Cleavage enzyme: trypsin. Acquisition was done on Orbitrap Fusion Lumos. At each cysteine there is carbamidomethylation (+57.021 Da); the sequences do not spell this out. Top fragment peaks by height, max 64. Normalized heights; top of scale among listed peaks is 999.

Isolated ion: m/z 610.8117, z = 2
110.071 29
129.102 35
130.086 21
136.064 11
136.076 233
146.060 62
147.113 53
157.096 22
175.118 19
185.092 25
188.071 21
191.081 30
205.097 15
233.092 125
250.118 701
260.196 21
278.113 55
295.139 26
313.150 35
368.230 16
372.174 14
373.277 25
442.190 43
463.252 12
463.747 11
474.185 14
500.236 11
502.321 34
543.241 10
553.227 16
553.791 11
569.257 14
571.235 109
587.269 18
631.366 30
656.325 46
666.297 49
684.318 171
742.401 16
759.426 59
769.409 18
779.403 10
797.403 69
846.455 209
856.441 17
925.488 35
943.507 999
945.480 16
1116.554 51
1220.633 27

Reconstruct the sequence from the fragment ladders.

In neutral form, the 2+ precursor at m/z 610.8117 has a mass of 1219.609 Da.

y series, read from the C-terminus, beginning at water plus a proton (19.018):
y1 147.113: +128.095 = K
y2 260.196: +113.083 = L/I
y3 373.277: +113.081 = L/I
y4 502.321: +129.044 = E
y5 631.366: +129.045 = E
y6 759.426: +128.060 = Q
y7 846.455: +87.029 = S
y8 943.507: +97.052 = P
The last y ion falls 277.11 short of MH+, which corresponds to a gap that could be N + Y

Combined: [gap 277.11]PSQEELLK. These steps give only the mass of each gap. Each L may be isoleucine.

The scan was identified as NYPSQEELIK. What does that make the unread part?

NY accounts for the 277.11 gap (calc. 277.106).
Its calculated mass is 1219.608 Da, and the precursor gives 1219.609.

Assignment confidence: 0.99
Fragment assignments:
147.113 → y1
260.196 → y2
373.277 → y3
502.321 → y4
631.366 → y5
759.426 → y6
846.455 → y7
943.507 → y8
553.791 → y9^2
278.113 → b2
129.102 → y1-H2O
130.086 → y1-NH3
742.401 → y6-NH3
925.488 → y8-H2O
463.252 → y8-H2O^2
463.747 → y8-NH3^2
250.118 → a2
157.096 → internal PS-CO
185.092 → internal PS
295.139 → internal PSQ-H2O
313.150 → internal PSQ
372.174 → internal EEL
442.190 → internal PSQE
474.185 → internal SQEE
500.236 → internal QEEL
571.235 → internal PSQEE
684.318 → internal PSQEEL
136.076 → imm. Y